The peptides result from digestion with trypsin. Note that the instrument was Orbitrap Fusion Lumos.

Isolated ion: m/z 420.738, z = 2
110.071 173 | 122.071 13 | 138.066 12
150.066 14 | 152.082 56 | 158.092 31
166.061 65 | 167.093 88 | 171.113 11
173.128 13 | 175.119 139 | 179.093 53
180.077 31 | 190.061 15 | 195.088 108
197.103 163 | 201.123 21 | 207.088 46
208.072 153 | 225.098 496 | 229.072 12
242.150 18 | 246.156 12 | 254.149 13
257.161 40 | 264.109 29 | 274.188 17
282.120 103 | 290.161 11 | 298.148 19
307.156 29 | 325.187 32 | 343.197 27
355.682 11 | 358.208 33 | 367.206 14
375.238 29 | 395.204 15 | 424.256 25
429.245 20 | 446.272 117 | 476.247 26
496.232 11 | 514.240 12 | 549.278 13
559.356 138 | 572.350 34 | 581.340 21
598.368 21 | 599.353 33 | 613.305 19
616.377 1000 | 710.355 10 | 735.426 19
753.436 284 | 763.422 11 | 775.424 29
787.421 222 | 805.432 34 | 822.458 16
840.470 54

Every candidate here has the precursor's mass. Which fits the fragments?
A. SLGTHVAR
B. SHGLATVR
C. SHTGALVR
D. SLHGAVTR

B = SHGLATVR. Matched fragment ions of the b and y series: 4 for A, 10 for B, 5 for C and 6 for D.

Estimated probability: 99%
Peak assignments: 175.119 = y1 | 274.188 = y2 | 375.238 = y3 | 446.272 = y4 | 559.356 = y5 | 616.377 = y6 | 753.436 = y7 | 225.098 = b2 | 282.120 = b3 | 395.204 = b4 | 158.092 = y1-NH3 | 257.161 = y2-NH3 | 358.208 = y3-NH3 | 429.245 = y4-NH3 | 598.368 = y6-H2O | 599.353 = y6-NH3 | 735.426 = y7-H2O | 207.088 = b2-H2O | 264.109 = b3-H2O | 549.278 = b6-H2O | 197.103 = a2 | 367.206 = a4 | 840.470 = precursor | 167.093 = internal HG-CO | 171.113 = internal GL | 173.128 = internal TV-CO | 195.088 = internal HG | 201.123 = internal TV | 242.150 = internal GLA | 343.197 = internal GLAT | 110.071 = H immonium